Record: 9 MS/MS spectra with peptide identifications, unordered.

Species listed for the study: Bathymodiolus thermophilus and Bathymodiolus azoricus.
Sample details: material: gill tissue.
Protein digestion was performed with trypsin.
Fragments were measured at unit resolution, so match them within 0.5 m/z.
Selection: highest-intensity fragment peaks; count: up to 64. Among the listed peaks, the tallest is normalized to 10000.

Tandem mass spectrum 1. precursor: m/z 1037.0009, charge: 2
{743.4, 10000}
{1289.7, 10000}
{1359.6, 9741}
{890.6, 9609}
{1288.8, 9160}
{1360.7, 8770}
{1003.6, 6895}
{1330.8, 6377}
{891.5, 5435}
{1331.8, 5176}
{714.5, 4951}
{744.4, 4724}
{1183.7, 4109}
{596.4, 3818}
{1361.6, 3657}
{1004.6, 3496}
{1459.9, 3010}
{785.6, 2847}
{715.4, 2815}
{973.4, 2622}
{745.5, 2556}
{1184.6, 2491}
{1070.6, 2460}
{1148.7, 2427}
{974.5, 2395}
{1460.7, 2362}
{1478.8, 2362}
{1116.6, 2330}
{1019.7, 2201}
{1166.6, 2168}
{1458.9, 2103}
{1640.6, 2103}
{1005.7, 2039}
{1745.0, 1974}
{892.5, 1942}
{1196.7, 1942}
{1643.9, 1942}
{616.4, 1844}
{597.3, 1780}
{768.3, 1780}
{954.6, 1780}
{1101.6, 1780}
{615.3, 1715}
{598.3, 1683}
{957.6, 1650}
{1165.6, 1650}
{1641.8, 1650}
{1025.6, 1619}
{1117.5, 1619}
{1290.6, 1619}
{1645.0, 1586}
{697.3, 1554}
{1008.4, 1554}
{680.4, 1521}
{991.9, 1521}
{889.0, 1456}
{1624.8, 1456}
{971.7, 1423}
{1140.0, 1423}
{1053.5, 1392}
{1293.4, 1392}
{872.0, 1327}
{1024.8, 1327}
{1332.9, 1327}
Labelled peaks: y5 596.4, y5 isotope 597.3, b6 615.3, y10++ 616.4, y12++ 680.4, b7-NH3 697.3, b7 714.5, b7 isotope 715.4, y6 743.4, y6 isotope 744.4, b8 785.6, y16++ 872.0, y7 890.6, y7 isotope 891.5, b10 957.6, y8 1003.6, y8 isotope 1004.6, b11 1070.6, y9 1116.6, y9 isotope 1117.5, b12-H2O 1165.6, b12 1183.7, b12 isotope 1184.6, y11 1288.8, b13 1330.8, b13 isotope 1331.8, y12 1359.6, y12 isotope 1360.7, y13 1458.9, b14-H2O 1459.9, b14-H2O isotope 1460.7, y15 1643.9, y15 isotope 1645.0
Assignment: DSQVNAVAGDILFFYNDGK (prob. 99%)
Modifications: none; Molecular formula: C93H137N23O31; Precursor error: +1.0 ppm; Intensity explained: 66%; Backbone bonds with an ion: 11 of 18; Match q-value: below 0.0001; Residues the ladder does not order: D1-Q3, N5-A6, Y15-K19

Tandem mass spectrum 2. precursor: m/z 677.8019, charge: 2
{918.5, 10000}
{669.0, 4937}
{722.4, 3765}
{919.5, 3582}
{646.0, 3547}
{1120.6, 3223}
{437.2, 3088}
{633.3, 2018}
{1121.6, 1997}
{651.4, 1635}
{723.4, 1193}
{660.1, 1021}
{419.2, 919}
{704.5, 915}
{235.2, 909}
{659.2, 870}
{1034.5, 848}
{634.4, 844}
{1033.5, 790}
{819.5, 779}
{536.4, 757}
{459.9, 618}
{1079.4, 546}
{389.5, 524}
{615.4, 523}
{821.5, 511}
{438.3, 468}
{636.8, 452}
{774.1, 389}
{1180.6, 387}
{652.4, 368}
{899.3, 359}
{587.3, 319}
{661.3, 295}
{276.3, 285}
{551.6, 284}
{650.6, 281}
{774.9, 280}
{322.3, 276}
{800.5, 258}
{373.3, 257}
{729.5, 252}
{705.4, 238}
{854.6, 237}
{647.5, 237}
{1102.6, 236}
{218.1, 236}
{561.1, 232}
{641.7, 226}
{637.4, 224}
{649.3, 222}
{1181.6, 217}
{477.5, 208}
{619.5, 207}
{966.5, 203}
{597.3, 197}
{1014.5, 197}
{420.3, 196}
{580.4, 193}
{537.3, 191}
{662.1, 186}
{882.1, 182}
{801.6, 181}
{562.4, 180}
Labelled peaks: b2 235.2, y2 276.3, b3 322.3, b4-H2O 419.2, b4-H2O isotope 420.3, b4 437.2, b4 isotope 438.3, y8++ 459.9, y4 536.4, y4 isotope 537.3, b6-H2O 615.4, b6 633.3, b6 isotope 634.4, y5 651.4, y5 isotope 652.4, p-H2O++ 669.0, b7 or y6-H2O 704.5, y6 722.4, y6 isotope 723.4, b8 819.5, y7 821.5, y8 918.5, y8 isotope 919.5, b9 966.5, b10 1079.4, y10-H2O 1102.6, y10 1120.6, y10 isotope 1121.6, b11 1180.6, b11 isotope 1181.6
Assignment: SM(ox)SDPVADM(ox)LTR (prob. 99%)
Modifications: oxidation on M2 and oxidation on M9; Molecular formula: C53H91N15O22S2; Precursor error: -0.9 ppm; Intensity explained: 76%; Backbone bonds with an ion: 10 of 11; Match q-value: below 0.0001; Residues the ladder does not order: S1-M2

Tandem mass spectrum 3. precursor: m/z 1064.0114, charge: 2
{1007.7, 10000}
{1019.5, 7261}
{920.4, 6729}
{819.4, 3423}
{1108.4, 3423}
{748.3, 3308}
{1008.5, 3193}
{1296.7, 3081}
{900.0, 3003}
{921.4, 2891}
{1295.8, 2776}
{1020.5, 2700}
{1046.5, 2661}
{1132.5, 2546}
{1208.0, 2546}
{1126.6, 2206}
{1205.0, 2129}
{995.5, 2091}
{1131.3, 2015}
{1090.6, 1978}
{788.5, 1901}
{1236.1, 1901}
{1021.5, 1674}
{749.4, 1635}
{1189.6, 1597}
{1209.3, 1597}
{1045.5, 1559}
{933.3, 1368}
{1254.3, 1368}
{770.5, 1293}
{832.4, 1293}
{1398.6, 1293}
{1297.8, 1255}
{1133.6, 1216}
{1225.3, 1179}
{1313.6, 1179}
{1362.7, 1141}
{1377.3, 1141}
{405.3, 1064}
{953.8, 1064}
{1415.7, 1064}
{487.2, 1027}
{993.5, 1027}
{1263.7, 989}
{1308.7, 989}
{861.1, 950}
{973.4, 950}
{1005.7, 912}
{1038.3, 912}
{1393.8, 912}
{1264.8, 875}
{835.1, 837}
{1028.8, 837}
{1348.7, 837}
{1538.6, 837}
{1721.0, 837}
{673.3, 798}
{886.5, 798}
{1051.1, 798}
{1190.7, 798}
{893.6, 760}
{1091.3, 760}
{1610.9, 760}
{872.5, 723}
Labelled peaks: y4 405.3, y7 748.3, y7 isotope 749.4, y8 819.4, b9 832.4, y9 920.4, y9 isotope 921.4, b10 995.5, y10 1019.5, y10 isotope 1020.5, b11-H2O 1090.6, b11-NH3 1091.3, b11 1108.4, y11 1132.5, y11 isotope 1133.6, b12-H2O 1189.6, b12-H2O isotope 1190.7, y12 1295.8, b13 1308.7, y13-H2O 1348.7, y15 1538.6
Assignment: SSDVSLGDAYIVTADDISNGK (prob. 90%)
Modifications: none; Molecular formula: C89H143N23O37; Precursor error: +3.2 ppm; Intensity explained: 42%; Backbone bonds with an ion: 8 of 20; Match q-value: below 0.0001; Residues the ladder does not order: S1-L6, G7-A9, D15-I17, S18-K21

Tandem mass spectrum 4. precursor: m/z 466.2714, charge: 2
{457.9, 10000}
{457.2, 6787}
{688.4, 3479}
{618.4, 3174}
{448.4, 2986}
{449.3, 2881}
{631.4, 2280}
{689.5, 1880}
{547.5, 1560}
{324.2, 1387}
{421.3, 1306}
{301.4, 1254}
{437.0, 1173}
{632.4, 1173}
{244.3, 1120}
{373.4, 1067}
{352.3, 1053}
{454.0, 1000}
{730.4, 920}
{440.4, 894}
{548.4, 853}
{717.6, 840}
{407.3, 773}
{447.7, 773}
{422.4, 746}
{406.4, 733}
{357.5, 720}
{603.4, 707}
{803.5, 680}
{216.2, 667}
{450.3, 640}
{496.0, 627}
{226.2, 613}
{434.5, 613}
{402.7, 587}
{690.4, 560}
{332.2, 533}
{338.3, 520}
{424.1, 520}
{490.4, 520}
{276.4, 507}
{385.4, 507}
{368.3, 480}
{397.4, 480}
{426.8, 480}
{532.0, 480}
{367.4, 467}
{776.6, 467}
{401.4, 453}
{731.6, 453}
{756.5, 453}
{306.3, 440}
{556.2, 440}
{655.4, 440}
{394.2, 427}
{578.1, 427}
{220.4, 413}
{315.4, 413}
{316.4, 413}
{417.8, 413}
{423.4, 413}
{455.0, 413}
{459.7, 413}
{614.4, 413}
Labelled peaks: y2-H2O 226.2, y2 244.3, y3 301.4, b3-H2O 367.4, b3-NH3 368.3, b3 385.4, p-H2O++ 457.2, y5 547.5, b5-NH3 614.4, b5 631.4, b5 isotope 632.4, b6 688.4, b6 isotope 689.5
Assignment: RVEFVGPK (prob. 95%)
Modifications: none; Molecular formula: C43H70N12O11; Precursor error: -0.5 ppm; Intensity explained: 31%; Backbone bonds with an ion: 3 of 7; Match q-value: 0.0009; Residues the ladder does not order: R1-E3, F4-V5, P7-K8

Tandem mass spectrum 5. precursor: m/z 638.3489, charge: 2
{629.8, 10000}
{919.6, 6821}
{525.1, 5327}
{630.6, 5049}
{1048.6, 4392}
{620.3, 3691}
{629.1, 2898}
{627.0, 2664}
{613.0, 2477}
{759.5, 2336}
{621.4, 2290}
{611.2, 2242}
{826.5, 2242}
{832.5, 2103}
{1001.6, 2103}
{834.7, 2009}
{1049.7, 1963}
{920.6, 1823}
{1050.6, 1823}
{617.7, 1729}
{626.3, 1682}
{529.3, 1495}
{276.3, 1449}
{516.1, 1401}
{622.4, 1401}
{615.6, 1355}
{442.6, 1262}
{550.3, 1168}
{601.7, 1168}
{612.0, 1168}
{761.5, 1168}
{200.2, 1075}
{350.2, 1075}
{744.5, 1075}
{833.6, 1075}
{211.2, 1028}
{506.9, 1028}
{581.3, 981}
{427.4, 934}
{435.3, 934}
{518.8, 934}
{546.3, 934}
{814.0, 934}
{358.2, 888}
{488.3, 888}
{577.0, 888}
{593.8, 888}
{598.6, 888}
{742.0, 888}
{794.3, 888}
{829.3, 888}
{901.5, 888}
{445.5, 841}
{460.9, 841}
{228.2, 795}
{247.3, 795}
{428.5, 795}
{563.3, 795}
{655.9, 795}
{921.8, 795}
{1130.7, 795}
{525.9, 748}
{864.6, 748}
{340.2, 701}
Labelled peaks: a2 200.2, b2-NH3 211.2, b2 228.2, b3-NH3 340.2, y4-H2O or b4-NH3 427.4, y4 445.5, y10++ 525.1, y5 546.3, y11++ 581.3, b6-NH3 626.3, p-H2O++ 629.8, y7 761.5, y8 832.5, y8 isotope 833.6, y9 919.6, y9 isotope 920.6, b10 1001.6, y10 1048.6, y10 isotope 1049.7
Assignment: NLESAQSTAVKK (prob. 99%)
Modifications: none; Molecular formula: C53H94N16O20; Precursor error: +0.2 ppm; Intensity explained: 42%; Backbone bonds with an ion: 8 of 11; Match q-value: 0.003; Residues the ladder does not order: Q6-S7, A9-V10

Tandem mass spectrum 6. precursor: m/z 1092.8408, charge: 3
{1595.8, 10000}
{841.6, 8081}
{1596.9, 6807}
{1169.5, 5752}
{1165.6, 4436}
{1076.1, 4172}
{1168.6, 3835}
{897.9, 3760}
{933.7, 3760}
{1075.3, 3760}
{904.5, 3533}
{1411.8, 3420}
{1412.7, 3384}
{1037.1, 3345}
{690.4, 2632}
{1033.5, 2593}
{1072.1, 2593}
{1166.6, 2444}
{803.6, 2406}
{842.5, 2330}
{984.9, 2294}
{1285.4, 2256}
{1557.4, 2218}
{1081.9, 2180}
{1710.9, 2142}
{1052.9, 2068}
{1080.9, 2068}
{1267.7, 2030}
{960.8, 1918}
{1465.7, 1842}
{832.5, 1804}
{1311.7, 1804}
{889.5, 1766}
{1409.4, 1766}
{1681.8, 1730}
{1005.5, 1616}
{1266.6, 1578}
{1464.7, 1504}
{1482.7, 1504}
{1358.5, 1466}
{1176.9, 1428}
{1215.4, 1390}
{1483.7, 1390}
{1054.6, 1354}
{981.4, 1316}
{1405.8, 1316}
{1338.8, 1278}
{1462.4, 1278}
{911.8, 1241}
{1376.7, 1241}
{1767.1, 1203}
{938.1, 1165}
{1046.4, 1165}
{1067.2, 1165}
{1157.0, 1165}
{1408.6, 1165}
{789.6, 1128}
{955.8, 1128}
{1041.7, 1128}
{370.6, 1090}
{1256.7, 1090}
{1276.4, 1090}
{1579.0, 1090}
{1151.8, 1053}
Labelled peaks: y6 690.4, b15-H2O++ 789.6, y7 803.6, y15-H2O++ 832.5, y15++ 841.6, y16++ 897.9, y8 904.5, y17++ 933.7, b19++ 1005.5, y20-H2O++ 1075.3, y21++ 1165.6, y10 1168.6, y11 1267.7, b24-H2O++ 1285.4, y12 1338.8, b13 1411.8, b13 isotope 1412.7, b14-H2O 1464.7, b14-NH3 1465.7, b14 1482.7, b14 isotope 1483.7, b15 1595.8, b15 isotope 1596.9, y15 1681.8, b16 1710.9
Assignment: TNTEASETIYEATAIDNNAVTYTLEDGNQK (prob. 90%)
Modifications: none; Molecular formula: C137H214N36O57; Precursor error: +1.6 ppm; Intensity explained: 53%; Backbone bonds with an ion: 11 of 29; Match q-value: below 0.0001; Residues the ladder does not order: T1-I9, Y10-T13, T21-Y22, E25-K30

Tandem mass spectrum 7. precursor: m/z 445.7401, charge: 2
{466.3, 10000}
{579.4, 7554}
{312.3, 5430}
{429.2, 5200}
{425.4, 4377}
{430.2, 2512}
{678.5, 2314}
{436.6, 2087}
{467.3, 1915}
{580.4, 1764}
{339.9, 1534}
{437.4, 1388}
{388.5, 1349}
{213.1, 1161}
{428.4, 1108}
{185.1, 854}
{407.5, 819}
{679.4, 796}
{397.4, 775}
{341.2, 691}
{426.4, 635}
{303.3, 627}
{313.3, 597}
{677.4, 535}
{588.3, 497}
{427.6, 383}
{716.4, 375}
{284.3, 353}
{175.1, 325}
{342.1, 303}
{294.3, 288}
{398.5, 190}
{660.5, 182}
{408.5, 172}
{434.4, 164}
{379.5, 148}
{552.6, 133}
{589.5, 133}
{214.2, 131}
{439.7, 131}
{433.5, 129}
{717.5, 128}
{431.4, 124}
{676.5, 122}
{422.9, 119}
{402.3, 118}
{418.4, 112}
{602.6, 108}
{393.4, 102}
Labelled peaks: y1 175.1, a2 185.1, b2 213.1, a3 284.3, b3-H2O 294.3, y2 303.3, b3 312.3, y5++ 339.9, y6++ 388.5, a4 397.4, b4 425.4, b4 isotope 426.4, p-H2O++ 436.6, y3 466.3, y3 isotope 467.3, y4 579.4, y4 isotope 580.4, b5 588.3, b5 isotope 589.5, y5 678.5, y5 isotope 679.4, b6 716.4, b6 isotope 717.5
Assignment: DPVIYQR (prob. 99%)
Modifications: none; Molecular formula: C40H63N11O12; Precursor error: -0.1 ppm; Intensity explained: 74%; Backbone bonds with an ion: 6 of 6; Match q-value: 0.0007; Residues the ladder does not order: none

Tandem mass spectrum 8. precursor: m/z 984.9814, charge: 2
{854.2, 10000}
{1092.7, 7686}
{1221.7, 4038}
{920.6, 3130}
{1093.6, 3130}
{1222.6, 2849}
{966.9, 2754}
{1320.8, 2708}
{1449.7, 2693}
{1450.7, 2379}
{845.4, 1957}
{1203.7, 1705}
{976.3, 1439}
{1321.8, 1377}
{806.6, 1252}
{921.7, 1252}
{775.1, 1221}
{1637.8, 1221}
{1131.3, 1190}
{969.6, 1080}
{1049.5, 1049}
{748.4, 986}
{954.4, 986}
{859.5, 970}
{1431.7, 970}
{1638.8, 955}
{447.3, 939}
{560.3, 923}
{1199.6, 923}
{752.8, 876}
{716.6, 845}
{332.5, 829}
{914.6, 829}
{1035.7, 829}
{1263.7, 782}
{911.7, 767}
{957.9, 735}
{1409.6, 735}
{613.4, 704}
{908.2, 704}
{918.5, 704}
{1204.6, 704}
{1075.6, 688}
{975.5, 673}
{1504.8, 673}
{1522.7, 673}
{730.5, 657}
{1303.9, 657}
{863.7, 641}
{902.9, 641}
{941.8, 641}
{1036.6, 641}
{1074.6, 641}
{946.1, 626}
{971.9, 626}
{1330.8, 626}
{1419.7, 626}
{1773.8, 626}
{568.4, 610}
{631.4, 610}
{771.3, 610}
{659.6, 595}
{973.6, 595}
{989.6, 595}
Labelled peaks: y4 447.3, y5 560.3, b6-H2O 631.4, y6 659.6, y13-H2O++ 716.6, b7-H2O 730.5, b7 748.4, y14++ 775.1, y7 806.6, y16++ 854.2, b8-H2O 859.5, y17++ 911.7, y8 920.6, y8 isotope 921.7, p-H2O++ 976.3, y9 1035.7, y9 isotope 1036.6, b10 1049.5, y10-H2O 1074.6, y10-NH3 1075.6, y10 1092.7, y10 isotope 1093.6, y11-H2O 1203.7, y11 1221.7, y11 isotope 1222.6, y12-NH3 1303.9, y12 1320.8, y12 isotope 1321.8, b13 1409.6, y13-H2O 1431.7, y13 1449.7, y13 isotope 1450.7, b14-H2O 1504.8, b14 1522.7, b15 1637.8, b15 isotope 1638.8
Assignment: FDGTVEVEGDNFVIDGKK (prob. 99%)
Modifications: none; Molecular formula: C87H133N21O31; Precursor error: +0.3 ppm; Intensity explained: 73%; Backbone bonds with an ion: 14 of 17; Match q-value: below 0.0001; Residues the ladder does not order: G3-T4, G16-K18

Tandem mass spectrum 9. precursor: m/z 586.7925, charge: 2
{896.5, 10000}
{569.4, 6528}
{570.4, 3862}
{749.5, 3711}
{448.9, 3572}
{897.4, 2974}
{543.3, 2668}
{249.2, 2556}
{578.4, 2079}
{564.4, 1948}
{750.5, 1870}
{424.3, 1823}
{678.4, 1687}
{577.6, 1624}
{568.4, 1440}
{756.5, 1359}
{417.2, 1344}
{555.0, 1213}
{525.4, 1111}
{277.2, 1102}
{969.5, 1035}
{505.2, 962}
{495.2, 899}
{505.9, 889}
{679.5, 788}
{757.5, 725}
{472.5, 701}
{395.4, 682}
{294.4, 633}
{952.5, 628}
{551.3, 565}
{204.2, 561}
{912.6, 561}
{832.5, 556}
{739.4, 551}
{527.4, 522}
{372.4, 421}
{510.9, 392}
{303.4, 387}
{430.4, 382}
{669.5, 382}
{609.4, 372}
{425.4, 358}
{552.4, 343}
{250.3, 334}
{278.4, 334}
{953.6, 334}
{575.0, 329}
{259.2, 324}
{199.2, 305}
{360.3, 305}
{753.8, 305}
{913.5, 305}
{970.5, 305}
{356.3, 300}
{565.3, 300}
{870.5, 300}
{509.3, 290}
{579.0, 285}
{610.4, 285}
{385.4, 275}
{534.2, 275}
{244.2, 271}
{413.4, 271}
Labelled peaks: y2 204.2, a2 249.2, b2-H2O 259.2, b2 277.2, y4 417.2, b3 424.3, b3 isotope 425.4, y8++ 448.9, b4 495.2, y9++ 505.2, y5 564.4, y5 isotope 565.3, b5 609.4, y6 678.4, y6 isotope 679.5, b6-NH3 739.4, y7 749.5, y7 isotope 750.5, b6 756.5, b6 isotope 757.5, b7 870.5, y8 896.5, y8 isotope 897.4, b8-NH3 952.5, b8-NH3 isotope 953.6, b8 969.5, b8 isotope 970.5
Assignment: YIM(ox)ANFNVGK (prob. 99%)
Modifications: oxidation on M3; Molecular formula: C53H81N13O15S; Precursor error: +0.7 ppm; Intensity explained: 57%; Backbone bonds with an ion: 8 of 9; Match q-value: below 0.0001; Residues the ladder does not order: G9-K10